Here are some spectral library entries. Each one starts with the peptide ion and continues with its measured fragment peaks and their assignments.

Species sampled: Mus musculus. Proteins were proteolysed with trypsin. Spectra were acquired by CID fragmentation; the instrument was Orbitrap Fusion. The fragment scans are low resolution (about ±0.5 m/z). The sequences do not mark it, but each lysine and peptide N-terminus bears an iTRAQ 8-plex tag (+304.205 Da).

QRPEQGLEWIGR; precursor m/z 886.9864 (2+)
(433.3 | 24) "b1";
(531.3 | 79) "y4";
(532.3 | 17) "y4 M+1";
(547.4 | 23);
(589.4 | 31) "b2";
(621.9 | 42) "b8++";
(622.4 | 27);
(700.9 | 16);
(701.4 | 12);
(714.9 | 41) "b9++";
(715.4 | 20);
(730.4 | 12);
(752.1 | 12);
(752.5 | 14);
(771.4 | 44);
(771.9 | 12);
(772.4 | 25);
(777.9 | 14);
(778.4 | 13);
(779.1 | 12);
(783.5 | 17);
(784.5 | 12);
(785.5 | 19);
(787.5 | 19) "a4";
(799.9 | 18);
(800.5 | 12);
(809.0 | 14);
(809.5 | 12);
(815.5 | 66) "b4";
(816.5 | 25) "b4 M+1";
(843.2 | 17);
(843.8 | 13);
(848.4 | 12);
(851.4 | 13);
(851.9 | 16);
(854.3 | 13);
(856.4 | 17);
(857.0 | 98);
(857.5 | 74);
(858.0 | 27);
(864.5 | 12);
(865.0 | 13);
(866.0 | 35);
(866.6 | 31);
(868.4 | 46);
(868.9 | 25);
(869.5 | 89);
(870.0 | 31);
(870.4 | 20);
(870.7 | 22);
(871.9 | 16);
(877.4 | 15);
(878.0 | 51) "precursor-H2O++";
(878.5 | 100);
(879.0 | 70);
(941.5 | 20) "y8-NH3";
(958.6 | 45) "y8";
(959.6 | 25) "y8 M+1";
(1184.7 | 72) "y10";
(1185.7 | 41) "y10 M+1";
(1242.7 | 73) "b8";
(1243.7 | 30) "b8 M+1";
(1598.9 | 13) "b11";
(1616.9 | 12)
Confidence in the match: near certain, 99%

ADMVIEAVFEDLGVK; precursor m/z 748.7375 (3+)
(388.2 | 14);
(392.1 | 24);
(438.3 | 30);
(451.3 | 100) "y1";
(452.3 | 14) "y1 M+1";
(476.3 | 11);
(482.3 | 10);
(517.8 | 23) "b7++";
(518.3 | 9);
(550.4 | 52) "y2";
(551.4 | 14) "y2 M+1";
(562.2 | 14);
(567.3 | 33) "b8++";
(567.8 | 21);
(568.3 | 11);
(569.3 | 13);
(607.4 | 95) "y3";
(608.4 | 30) "y3 M+1";
(640.8 | 22) "b9++";
(641.4 | 17);
(645.4 | 14);
(652.4 | 11);
(691.3 | 9);
(705.4 | 15) "b10++";
(713.3 | 11);
(720.5 | 10) "y4";
(721.5 | 12) "b4";
(730.4 | 49);
(731.4 | 78);
(732.1 | 17);
(732.5 | 13);
(738.9 | 8);
(739.4 | 8);
(739.9 | 8);
(762.9 | 21) "b11++ or y11++";
(763.4 | 21);
(763.9 | 8);
(819.5 | 25) "b12++";
(820.0 | 20);
(820.5 | 13);
(834.5 | 13) "b5";
(835.5 | 21) "y5";
(848.0 | 64) "b13++";
(848.5 | 55);
(849.0 | 22);
(849.5 | 10);
(897.5 | 35);
(898.0 | 44) "b14++";
(898.5 | 19);
(964.6 | 9) "y6";
(970.6 | 27);
(971.1 | 33);
(971.6 | 17);
(1012.6 | 16);
(1013.1 | 16);
(1013.6 | 40);
(1014.1 | 35);
(1014.5 | 22);
(1034.6 | 13) "b7";
(1035.6 | 9) "b7 M+1";
(1111.6 | 9) "y7";
(1133.7 | 39) "b8";
(1134.7 | 28) "b8 M+1";
(1135.7 | 9)
Confidence in the match: near certain, 99%

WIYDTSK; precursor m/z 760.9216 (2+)
(451.4 | 16) "y1";
(463.3 | 14) "a1";
(491.3 | 50) "b1";
(492.3 | 11) "b1 M+1";
(538.4 | 10) "y2";
(548.4 | 26);
(549.4 | 9);
(604.4 | 49) "b2";
(605.3 | 9) "b2 M+1";
(638.4 | 7);
(639.4 | 89) "y3";
(640.4 | 21) "y3 M+1";
(649.4 | 10);
(650.4 | 8);
(672.5 | 7);
(708.5 | 7);
(721.8 | 12);
(722.4 | 22);
(723.0 | 12);
(736.3 | 7) "y4-H2O";
(739.5 | 8) "a3";
(742.3 | 6);
(743.5 | 9);
(746.1 | 7);
(746.7 | 9);
(751.5 | 9);
(752.0 | 22) "precursor-H2O++";
(752.5 | 12);
(753.4 | 10);
(754.4 | 24) "y4";
(767.4 | 18) "b3";
(768.5 | 6) "b3 M+1";
(806.0 | 9);
(806.5 | 11);
(806.9 | 6);
(807.3 | 6);
(835.6 | 10);
(843.3 | 8);
(856.5 | 7);
(857.0 | 11);
(857.5 | 9);
(865.4 | 7) "b4-NH3";
(866.0 | 10);
(882.5 | 66) "b4";
(883.5 | 30) "b4 M+1";
(917.6 | 58) "y5";
(918.5 | 20) "y5 M+1";
(983.5 | 6) "b5";
(1030.6 | 61) "y6";
(1031.6 | 23) "y6 M+1";
(1070.6 | 6) "b6";
(1198.7 | 6);
(1215.7 | 6);
(1216.7 | 100);
(1217.7 | 63);
(1218.7 | 13);
(1300.7 | 9);
(1301.7 | 9);
(1302.7 | 30);
(1303.7 | 18);
(1374.8 | 8);
(1376.8 | 9);
(1378.8 | 9);
(1379.8 | 7)
Confidence in the match: near certain, 99%